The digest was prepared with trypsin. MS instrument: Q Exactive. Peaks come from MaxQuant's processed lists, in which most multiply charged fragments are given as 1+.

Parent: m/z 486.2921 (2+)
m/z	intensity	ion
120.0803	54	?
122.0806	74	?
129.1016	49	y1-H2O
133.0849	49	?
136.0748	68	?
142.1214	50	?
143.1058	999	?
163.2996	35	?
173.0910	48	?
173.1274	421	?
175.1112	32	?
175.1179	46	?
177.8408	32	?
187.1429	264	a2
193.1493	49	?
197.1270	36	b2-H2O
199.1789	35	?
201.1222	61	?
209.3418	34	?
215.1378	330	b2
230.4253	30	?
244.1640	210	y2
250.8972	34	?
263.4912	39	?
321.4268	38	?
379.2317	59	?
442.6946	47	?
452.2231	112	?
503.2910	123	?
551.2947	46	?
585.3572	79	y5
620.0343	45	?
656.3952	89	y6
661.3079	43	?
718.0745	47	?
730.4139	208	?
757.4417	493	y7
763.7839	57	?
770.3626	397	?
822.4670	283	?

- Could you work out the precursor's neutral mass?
  Neutral mass: 970.570 Da; formula: (m/z − 1.00728) × 2.

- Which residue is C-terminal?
  K (lysine).

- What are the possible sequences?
  LTTAVELPK
Chance of being right: 0.98
Alternatives: -

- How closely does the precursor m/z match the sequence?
  Since the calculated m/z is 486.2922, the error works out to -0.3 ppm.

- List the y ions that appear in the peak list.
  y2, y5, y6 and y7.